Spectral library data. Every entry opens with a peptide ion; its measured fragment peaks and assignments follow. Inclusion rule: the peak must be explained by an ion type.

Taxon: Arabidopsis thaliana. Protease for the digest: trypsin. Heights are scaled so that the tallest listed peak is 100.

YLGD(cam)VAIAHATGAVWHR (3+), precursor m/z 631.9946
1289.675: 3 <y12>
1218.659: 4 <y11>
1105.558: 10 <y10>
1034.525: 15 <y9>
897.469: 16 <y8>
865.958: 20 <y16^2+>
860.459: 10 <b8>
826.437: 17 <y7>
809.416: 100 <y15^2+>
800.417: 5 <y15-18^2+>
780.901: 10 <y14^2+>
725.387: 4 <y6>
694.870: 8 <y13^2+>
645.351: 18 <y12^2+>
626.326: 4 <parent-17^3+>
609.828: 8 <y11^2+>
553.288: 7 <y10^2+>
517.770: 11 <y9^2+>
498.258: 3 <y3>
400.181: 7 <int. GD(cam)VA>
343.162: 5 <int. LGD(cam)>
334.172: 4 <b3>
329.146: 6 <int. GD(cam)V>
277.155: 13 <b2>
249.160: 44 <a2>
230.075: 5 <int. GD(cam)>
228.134: 4 <int. GAV>
185.129: 3 <int. AI>
175.119: 13 <y1>
171.113: 3 <int. LG>
159.091: 5 <imm. W>
159.077: 4 <int. TG>
157.133: 3 <int. AI-28>
Est. probability: 0.90

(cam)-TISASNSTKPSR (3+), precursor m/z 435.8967
1034.521: 3 <y10>
947.487: 3 <b9>
876.448: 19 <y8>
859.424: 8 <y8-17>
858.446: 2 <y8-18>
789.415: 11 <y7>
772.391: 4 <y7-17>
675.375: 19 <y6>
588.345: 17 <y5>
574.303: 10 <y11^2+>
517.764: 100 <y10^2+>
509.256: 15 <y10-17^2+>
508.758: 10 <y10-18^2+>
487.297: 12 <y4>
474.247: 16 <b9^2+>
465.740: 3 <y9-17^2+>
438.730: 31 <y8^2+>
430.221: 7 <parent-17^3+>
429.724: 4 <y8-18^2+>
395.213: 8 <y7^2+>
386.701: 3 <y7-17^2+>
360.151: 3 <int. SASN>
359.203: 46 <y3>
338.191: 5 <y6^2+>
289.115: 4 <int. SNS>
272.161: 8 <b2>
271.102: 2 <int. SNS-18>
254.149: 6 <b2-18>
246.108: 5 <int. SAS>
244.165: 73 <a2>
228.097: 2 <int. SAS-18>
226.155: 5 <int. KP>
202.082: 6 <int. SN>
201.124: 2 <int. IS>
183.113: 3 <int. IS-18>
175.119: 8 <y1>
159.076: 16 <b1>
158.092: 17 <y1-17>
Est. probability: 0.85